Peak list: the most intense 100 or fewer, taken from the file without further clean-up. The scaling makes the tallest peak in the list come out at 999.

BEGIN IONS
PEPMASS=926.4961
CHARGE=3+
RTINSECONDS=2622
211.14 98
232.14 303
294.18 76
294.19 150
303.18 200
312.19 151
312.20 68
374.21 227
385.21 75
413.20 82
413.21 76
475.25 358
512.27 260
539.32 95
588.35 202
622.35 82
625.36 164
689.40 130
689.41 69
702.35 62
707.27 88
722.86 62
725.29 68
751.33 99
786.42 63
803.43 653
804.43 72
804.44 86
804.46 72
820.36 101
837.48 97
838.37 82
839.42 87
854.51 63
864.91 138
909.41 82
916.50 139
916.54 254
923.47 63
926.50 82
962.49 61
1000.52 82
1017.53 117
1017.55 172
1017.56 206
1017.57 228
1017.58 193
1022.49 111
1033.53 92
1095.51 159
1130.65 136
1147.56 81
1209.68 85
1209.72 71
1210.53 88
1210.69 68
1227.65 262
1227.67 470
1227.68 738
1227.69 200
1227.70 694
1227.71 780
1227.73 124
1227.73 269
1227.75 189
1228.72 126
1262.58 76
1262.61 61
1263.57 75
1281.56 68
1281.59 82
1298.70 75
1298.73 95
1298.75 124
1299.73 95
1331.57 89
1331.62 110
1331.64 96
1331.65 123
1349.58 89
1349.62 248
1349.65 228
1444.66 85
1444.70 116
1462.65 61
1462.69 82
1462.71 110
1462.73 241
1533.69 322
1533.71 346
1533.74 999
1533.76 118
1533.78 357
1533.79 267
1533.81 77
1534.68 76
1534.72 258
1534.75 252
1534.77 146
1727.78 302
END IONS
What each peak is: no ion series assigned
Best hit: unidentified

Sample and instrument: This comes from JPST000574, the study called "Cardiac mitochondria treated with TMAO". The biological material was derived from Mus musculus. Cardiac mitochondrial fractions; SDS-PAGE lanes cut into 7 sections, in-gel trypsin digestion; nano-LC (ChromeXP C18 chip, trap and elute, 40 min gradient) coupled to TripleTOF 5600+ via nano-ESI, duplicate injections. Recorded for this sample: run type: fraction series; material: cardiac mitochondria; extract: SDS-PAGE in-gel tryptic digest. Digestion of the proteins employed trypsin. MS instrument: TripleTOF 5600.